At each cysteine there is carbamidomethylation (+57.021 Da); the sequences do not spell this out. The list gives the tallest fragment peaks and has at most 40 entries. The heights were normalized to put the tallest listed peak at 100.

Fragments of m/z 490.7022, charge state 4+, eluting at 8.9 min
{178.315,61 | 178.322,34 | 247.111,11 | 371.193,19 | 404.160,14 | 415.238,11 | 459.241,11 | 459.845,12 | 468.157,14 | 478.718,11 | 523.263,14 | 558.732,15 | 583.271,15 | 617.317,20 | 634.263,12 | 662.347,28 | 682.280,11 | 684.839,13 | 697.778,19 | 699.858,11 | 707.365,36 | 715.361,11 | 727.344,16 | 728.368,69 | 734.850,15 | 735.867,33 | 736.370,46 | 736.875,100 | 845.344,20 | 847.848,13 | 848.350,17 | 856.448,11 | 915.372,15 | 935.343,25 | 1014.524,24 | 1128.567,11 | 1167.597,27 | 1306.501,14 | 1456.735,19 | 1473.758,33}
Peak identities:
404.160 → b3
459.845 → b11+++
478.718 → c8++
558.732 → c9++
583.271 → y5
682.280 → z6
697.778 → c11++
845.344 → z7
847.848 → c14++
848.350 → c14++ 13C
1306.501 → z11
Likeliest peptide: KCDPHEATCYDDGKTY
How sure: 90%
Alternative assignments: none found
Theoretical neutral mass: 1958.7775 Da
Error: +1.1 ppm
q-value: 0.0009
Source protein: Fibronectin (FN1, P02751)
Residues: 2378-2393
Organism: Homo sapiens
Observed mass: 1958.780 Da

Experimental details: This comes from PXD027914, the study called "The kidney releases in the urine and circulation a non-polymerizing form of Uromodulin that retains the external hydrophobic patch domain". The sample was sourced from Homo sapiens. Experimental condition: method: Orbitrap Fusion Lumos, chymotrypsin digest, EThcD. Proteins were subjected to digestion with chymotrypsin. Fragmentation used: EThcD.